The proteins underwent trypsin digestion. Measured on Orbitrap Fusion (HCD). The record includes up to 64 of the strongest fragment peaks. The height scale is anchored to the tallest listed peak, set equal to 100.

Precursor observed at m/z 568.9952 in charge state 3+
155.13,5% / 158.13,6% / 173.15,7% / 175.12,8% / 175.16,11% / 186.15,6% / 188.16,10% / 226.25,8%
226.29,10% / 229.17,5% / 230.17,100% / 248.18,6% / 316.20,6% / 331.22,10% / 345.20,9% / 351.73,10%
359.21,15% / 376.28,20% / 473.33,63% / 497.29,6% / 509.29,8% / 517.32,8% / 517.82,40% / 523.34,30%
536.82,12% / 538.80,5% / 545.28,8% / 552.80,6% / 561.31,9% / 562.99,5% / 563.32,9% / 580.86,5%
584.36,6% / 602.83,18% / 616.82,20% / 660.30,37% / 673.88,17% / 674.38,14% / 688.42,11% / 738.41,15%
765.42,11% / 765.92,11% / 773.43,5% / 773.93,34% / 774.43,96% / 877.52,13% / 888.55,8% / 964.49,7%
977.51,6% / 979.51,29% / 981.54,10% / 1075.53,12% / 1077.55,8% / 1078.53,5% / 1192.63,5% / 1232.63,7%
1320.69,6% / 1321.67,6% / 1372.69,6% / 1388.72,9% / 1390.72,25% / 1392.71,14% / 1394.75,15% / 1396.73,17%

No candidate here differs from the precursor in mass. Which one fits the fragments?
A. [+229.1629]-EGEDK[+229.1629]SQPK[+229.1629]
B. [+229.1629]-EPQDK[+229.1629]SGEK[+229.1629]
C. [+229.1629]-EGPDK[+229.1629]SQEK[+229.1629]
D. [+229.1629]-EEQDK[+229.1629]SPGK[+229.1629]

Answer: A, [+229.1629]-EGEDK[+229.1629]SQPK[+229.1629]. Matched ions (b and y): 11 for A, 3 for B, 3 for C and 3 for D.

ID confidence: high, 99%
Labelled peaks: 230.17: intact tag, 331.22: a1, 359.21: b1, 376.28: y1, 473.33: y2, 523.34: y5(2+), 545.28: b3, 552.80: b6(2+), 562.99: prec-H2O(3+), 563.32: prec-NH3(3+), 580.86: y6(2+), 584.36: y3-NH3, 616.82: b7(2+), 660.30: b4, 673.88: y8(2+), 688.42: y4